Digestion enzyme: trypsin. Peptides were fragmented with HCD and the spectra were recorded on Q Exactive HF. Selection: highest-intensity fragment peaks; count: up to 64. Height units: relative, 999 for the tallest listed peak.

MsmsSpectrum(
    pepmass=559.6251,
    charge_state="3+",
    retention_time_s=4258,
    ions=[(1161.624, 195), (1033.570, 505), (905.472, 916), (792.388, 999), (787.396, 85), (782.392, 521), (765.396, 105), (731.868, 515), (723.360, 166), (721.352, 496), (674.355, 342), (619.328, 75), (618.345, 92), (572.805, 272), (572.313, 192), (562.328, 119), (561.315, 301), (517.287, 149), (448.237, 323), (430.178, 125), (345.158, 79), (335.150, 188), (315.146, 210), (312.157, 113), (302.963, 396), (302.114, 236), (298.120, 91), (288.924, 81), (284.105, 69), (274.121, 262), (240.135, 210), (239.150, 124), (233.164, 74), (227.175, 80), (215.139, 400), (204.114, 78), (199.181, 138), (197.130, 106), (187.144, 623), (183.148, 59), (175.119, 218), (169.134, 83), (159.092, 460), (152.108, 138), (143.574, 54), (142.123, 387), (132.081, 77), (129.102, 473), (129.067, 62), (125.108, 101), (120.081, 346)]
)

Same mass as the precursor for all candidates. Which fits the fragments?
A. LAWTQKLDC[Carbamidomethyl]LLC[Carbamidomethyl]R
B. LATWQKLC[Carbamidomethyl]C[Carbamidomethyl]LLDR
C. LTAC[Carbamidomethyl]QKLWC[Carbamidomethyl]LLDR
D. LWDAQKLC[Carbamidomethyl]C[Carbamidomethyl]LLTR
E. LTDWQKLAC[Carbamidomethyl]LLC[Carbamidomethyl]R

Result: E, LTDWQKLAC[Carbamidomethyl]LLC[Carbamidomethyl]R. Tally of matched b and y ions: 6 for A, 2 for B, 4 for C, 2 for D and 14 for E.

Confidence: 99%
Interpreted peaks:
ion	m/z
imm W	159.092
y1	175.119
a2	187.144
b2-18	197.130
internal LL-28	199.181
b2	215.139
internal LL	227.175
internal C[Carbamidomethyl]L	274.121
internal DW	302.114
b3-18	312.157
internal WQ	315.146
y2	335.150
internal LAC[Carbamidomethyl]	345.158
y3	448.237
y8(2+)	517.287
y4	561.315
y9-17(2+)	572.805
y10(2+)	674.355
y5	721.352
y11-17(2+)	723.360
y11(2+)	731.868
y12(2+)	782.392
y6	792.388
y7	905.472
y8	1033.570
y9	1161.624